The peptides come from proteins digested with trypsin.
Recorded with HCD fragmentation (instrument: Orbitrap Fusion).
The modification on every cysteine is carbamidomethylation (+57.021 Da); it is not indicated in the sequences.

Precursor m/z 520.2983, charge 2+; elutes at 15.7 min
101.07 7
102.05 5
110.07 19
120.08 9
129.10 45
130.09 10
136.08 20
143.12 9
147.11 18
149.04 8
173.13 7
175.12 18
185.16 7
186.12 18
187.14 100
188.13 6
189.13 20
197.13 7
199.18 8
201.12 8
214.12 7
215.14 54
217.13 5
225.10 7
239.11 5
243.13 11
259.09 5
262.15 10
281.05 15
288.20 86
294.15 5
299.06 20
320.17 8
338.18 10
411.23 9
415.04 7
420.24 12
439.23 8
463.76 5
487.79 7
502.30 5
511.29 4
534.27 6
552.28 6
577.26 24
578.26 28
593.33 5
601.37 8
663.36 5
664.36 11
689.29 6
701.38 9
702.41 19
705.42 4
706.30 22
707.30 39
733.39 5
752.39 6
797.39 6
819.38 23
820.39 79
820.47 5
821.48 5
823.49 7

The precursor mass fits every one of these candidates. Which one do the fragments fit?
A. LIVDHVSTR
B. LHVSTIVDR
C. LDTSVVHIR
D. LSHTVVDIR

Answer: D
Matching b and y ions: 2 for A, 3 for B, 4 for C and 11 for D.

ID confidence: high
Peak identities: 110.07 is immonium H, 173.13 is a2, 175.12 is y1, 201.12 is b2, 288.20 is y2, 320.17 is b3-H2O, 338.18 is b3, 411.23 is y7-H2O(2+), 420.24 is y7(2+), 439.23 is b4, 463.76 is y8(2+), 502.30 is y4, 511.29 is parent-H2O(2+), 601.37 is y5, 702.41 is y6, 752.39 is b7